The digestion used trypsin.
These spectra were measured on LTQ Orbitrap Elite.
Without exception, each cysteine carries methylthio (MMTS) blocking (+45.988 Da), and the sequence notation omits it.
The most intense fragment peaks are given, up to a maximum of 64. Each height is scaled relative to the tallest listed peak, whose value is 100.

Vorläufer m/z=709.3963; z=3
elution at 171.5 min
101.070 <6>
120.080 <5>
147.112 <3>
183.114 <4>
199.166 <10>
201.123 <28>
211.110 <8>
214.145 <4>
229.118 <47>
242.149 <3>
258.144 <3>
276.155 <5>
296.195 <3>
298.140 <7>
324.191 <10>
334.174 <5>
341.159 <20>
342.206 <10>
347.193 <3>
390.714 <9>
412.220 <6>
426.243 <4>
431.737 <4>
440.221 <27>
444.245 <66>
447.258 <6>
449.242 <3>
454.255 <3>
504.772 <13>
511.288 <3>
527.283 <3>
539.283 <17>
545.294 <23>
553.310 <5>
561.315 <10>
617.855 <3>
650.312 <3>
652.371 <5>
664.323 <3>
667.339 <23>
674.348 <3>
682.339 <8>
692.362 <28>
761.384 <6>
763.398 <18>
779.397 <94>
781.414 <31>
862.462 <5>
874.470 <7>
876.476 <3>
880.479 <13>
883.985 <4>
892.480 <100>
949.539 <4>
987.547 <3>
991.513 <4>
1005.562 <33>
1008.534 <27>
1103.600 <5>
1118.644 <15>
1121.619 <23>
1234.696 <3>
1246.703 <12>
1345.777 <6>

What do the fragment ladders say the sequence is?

The 3+ precursor at m/z 709.3963 corresponds to a neutral mass of 2125.167 Da.

The y ions, taken from the C-terminus, build up from water plus a proton (19.018):
y1 147.112: +128.094 = K
y2 276.155: +129.043 = E
y3 347.193: +71.038 = A
y4 444.245: +97.052 = P
y5 545.294: +101.049 = T
y6 692.362: +147.068 = F
y7 779.397: +87.035 = S
y8 892.480: +113.083 = L/I
y9 1005.562: +113.082 = L/I
y10 1118.644: +113.082 = L/I
y11 1246.703: +128.059 = Q
y12 1345.777: +99.074 = V
From the last y ion to the intact peptide (MH+): 780.40 = an open gap

Stepping through the b ions from the N-terminus, beginning from a proton (1.007):
b2 229.118: +228.111 = a gap that fits D + L/I, or E + V, or M + P (order open)
b3 342.206: +113.088 = L/I
b ion 682.339: +340.133 = an open gap
b ion 781.414: +99.075 = V
b ion 880.479: +99.065 = V
b ion 1008.534: +128.055 = Q
b ion 1121.619: +113.085 = L/I
b ion 1234.696: +113.077 = L/I

Reading, N- to C-terminus: <gap 228.111>L<gap 340.133>VVQLLLSFTPAEK (unresolved stretches are given as masses). Leu and Ile weigh the same, so both are written L.

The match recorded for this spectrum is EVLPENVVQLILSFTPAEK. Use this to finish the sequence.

The gap of 228.111 is EV, calculated 228.111.
The gap of 340.133 is PEN, calculated 340.138.
Whole peptide: calculated 2125.167 Da, measured 2125.167.

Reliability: high
Peak assignments: 101.070 is Imm-Q; 120.080 is Imm-F; 147.112 is y1; 201.123 is a2; 211.110 is b2-H2O; 229.118 is b2; 242.149 is int. QL; 258.144 is y2-H2O; 276.155 is y2; 298.140 is int. PAE; 324.191 is b3-H2O; 342.206 is b3; 347.193 is y3; 444.245 is y4; 449.242 is int. LSFT; 527.283 is y5-H2O; 539.283 is int. PENVV; 545.294 is y5; 664.323 is b6-H2O; 667.339 is int. PENVVQ; 674.348 is y6-H2O; 682.339 is b6; 692.362 is y6; 761.384 is y7-H2O; 763.398 is b7-H2O; 779.397 is y7; 781.414 is b7; 862.462 is b8-H2O; 874.470 is y8-H2O; 880.479 is b8; 883.985 is y16-H2O²⁺; 892.480 is y8; 949.539 is y17²⁺; 987.547 is y9-H2O; 991.513 is b9-NH3; 1005.562 is y9; 1008.534 is b9; 1103.600 is b10-H2O; 1118.644 is y10; 1121.619 is b10; 1234.696 is b11; 1246.703 is y11; 1345.777 is y12